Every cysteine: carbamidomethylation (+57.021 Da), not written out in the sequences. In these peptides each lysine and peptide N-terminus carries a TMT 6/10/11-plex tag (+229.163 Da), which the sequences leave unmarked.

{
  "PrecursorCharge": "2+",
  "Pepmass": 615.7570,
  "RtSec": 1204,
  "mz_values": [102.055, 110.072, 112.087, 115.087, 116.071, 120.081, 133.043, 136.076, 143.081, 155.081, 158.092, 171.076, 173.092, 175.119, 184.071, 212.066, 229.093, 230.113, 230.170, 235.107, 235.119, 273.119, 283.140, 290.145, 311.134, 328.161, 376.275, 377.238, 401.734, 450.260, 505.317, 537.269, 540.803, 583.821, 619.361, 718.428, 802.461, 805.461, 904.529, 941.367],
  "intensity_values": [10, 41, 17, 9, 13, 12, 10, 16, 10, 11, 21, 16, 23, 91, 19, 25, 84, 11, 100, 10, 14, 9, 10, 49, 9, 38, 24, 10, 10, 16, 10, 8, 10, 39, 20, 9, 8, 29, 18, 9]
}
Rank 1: FCECDDR [probable]
PTMs: only the fixed ones
Molecular formula: C46[13C]4H76N13[15N]O18S2
Theoretical neutral mass: 1229.5008 Da
Precursor mass error: -1.1 ppm
Bonds covered: 4 of 6
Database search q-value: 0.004
Neutral mass: 1229.499 Da
Marked peaks: [(230.170, "intact tag"), (175.119, "y1+"), (290.145, "y2+"), (158.092, "y1-NH3+"), (112.087, "immonium R-NH3"), (120.081, "immonium F"), (102.055, "immonium E"), (377.238, "b1+"), (133.043, "immonium C(cam)"), (941.367, "b5+"), (273.119, "y2-NH3+"), (537.269, "b2+")]

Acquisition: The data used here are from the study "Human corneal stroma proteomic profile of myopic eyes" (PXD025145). The sample originates from Homo sapiens. The sample: run type: fraction series; material: corneal stroma tissue (surgical lenticule); clinical group: myopia; tmt channels: low myopia (3 pools) and high myopia (3 pools); fraction: fraction 2. enzyme=trypsin. Instrument: Q Exactive, HCD.